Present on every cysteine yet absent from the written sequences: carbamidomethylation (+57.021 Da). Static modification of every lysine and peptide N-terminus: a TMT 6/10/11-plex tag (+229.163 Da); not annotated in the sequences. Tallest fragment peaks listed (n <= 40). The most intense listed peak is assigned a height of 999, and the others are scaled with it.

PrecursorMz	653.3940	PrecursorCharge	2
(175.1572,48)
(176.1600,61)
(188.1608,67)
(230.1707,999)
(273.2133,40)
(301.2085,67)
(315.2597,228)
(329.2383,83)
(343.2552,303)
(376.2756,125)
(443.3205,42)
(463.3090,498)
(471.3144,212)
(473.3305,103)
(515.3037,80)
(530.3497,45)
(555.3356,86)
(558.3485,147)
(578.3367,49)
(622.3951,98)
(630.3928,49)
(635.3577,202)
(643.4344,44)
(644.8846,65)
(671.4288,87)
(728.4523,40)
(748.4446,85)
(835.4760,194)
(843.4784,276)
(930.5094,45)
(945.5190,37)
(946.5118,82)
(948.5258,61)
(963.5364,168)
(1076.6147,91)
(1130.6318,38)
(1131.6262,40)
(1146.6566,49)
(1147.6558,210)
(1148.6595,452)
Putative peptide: IQSLGDSK [almost certain, 99%]
Calculated mass: 1304.7706 Da
Bonds covered: 7 of 7
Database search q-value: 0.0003
Protein: Alanine--tRNA ligase, cytoplasmic (AARS1, P49588)
Location: 397-404
Taxon: Homo sapiens
Order not shown by the fragments: none
Assigned peaks: 230.1707 whole tag, 315.2597 a1, 343.2552 b1, 376.2756 y1, 443.3205 a2, 463.3090 y2, 471.3144 b2, 530.3497 a3, 558.3485 b3, 578.3367 y3, 635.3577 y4, 643.4344 a4, 644.8846 parent-NH3²⁺, 671.4288 b4, 728.4523 b5, 748.4446 y5, 835.4760 y6, 843.4784 b6, 930.5094 b7, 945.5190 y7-H2O, 946.5118 y7-NH3, 963.5364 y7

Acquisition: The sample originates from Homo sapiens. Experimental condition: run type: fraction series; material: synovial tissue; mixed groups: rheumatoid arthritis pools and osteoarthritis pools; extract: high pH reversed-phase peptide fraction. The peptides come from proteins digested with trypsin. Acquired on Q Exactive with HCD.